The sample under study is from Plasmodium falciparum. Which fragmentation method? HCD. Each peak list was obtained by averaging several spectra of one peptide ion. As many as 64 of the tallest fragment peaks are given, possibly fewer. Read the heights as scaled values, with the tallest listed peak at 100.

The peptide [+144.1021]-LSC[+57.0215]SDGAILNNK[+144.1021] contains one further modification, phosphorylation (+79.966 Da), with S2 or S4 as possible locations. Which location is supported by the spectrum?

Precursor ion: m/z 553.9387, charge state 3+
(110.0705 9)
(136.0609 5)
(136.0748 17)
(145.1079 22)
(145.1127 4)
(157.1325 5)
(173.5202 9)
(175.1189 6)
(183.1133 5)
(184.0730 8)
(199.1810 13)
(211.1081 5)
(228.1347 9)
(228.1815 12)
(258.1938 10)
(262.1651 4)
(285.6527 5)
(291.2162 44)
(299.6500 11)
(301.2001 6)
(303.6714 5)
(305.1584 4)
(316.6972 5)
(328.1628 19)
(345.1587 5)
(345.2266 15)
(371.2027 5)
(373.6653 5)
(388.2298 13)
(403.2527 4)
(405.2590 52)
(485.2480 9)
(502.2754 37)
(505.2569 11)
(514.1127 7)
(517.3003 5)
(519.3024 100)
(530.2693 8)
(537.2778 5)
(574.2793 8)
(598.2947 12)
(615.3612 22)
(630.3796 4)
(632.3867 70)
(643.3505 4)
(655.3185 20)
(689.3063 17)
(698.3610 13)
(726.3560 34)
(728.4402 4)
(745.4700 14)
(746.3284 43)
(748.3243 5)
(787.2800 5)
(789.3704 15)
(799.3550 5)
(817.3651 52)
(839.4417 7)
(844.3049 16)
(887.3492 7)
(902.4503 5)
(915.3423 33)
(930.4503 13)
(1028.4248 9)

Modification at S4 explains b2 at 345.2266 and b3 at 505.2569; modification at S2 does not. [+144.1021]-LSC[+57.0215]S[+79.9663]DGAILNNK[+144.1021], with S4 as the site.

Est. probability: 0.98
Annotation:
291.2162  y1
405.2590  y2
519.3024  y3
632.3867  y4
316.6972  y4 2+
745.4700  y5
258.1938  b1
345.2266  b2
505.2569  b3
787.2800  b5
844.3049  b6
915.3423  b7
1028.4248  b8
388.2298  y2-NH3
502.2754  y3-NH3
615.3612  y4-NH3
728.4402  y5-NH3
574.2793  b4-H3PO4
689.3063  b5-H3PO4
746.3284  b6-H3PO4
817.3651  b7-H3PO4
930.4503  b8-H3PO4
887.3492  a7
228.1347  internal LN
145.1079  cleaved tag